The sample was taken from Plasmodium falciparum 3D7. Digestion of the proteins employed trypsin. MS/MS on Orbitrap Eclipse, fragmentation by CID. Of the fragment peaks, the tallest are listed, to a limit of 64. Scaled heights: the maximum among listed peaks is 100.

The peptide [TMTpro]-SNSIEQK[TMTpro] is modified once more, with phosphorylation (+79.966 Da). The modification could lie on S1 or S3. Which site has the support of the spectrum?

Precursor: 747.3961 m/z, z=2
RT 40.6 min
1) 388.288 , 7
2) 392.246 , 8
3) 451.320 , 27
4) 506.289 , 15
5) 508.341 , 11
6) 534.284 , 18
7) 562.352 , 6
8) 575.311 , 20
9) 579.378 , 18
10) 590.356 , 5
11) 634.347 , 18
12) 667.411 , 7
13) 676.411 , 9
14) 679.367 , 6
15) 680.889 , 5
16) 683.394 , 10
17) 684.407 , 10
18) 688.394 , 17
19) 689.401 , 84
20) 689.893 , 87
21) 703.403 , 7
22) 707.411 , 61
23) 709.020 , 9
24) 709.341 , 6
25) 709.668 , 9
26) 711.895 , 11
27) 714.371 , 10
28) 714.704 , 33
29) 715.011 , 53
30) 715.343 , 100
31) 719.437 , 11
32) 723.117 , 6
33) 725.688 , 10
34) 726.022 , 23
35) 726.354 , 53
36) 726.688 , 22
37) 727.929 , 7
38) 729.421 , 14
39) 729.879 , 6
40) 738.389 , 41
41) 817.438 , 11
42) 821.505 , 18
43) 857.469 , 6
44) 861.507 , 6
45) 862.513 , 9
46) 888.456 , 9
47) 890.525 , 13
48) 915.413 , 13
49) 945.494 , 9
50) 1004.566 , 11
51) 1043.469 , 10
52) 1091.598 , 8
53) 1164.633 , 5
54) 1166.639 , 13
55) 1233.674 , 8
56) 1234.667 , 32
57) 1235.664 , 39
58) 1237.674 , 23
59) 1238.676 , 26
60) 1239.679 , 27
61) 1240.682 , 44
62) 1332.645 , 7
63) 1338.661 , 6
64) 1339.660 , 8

Answer: S3 ([TMTpro]-SNS[Phospho]IEQK[TMTpro]). The ion evidence from b(1) at 392.246 and b(2) at 506.289 matches a modified S3 and not a modification on S1.

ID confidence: 99%
Fragment annotation: 392.246 -> b(1) | 451.320 -> y(1) | 506.289 -> b(2) | 562.352 -> y(2)-17 | 575.311 -> b(3)-98 | 579.378 -> y(2) | 688.394 -> b(4)-98 | 738.389 -> prec-18^2+ | 817.438 -> b(5)-98 | 821.505 -> y(4) | 890.525 -> y(5)-98 | 915.413 -> b(5) | 945.494 -> b(6)-98 | 1004.566 -> y(6)-98 | 1043.469 -> b(6)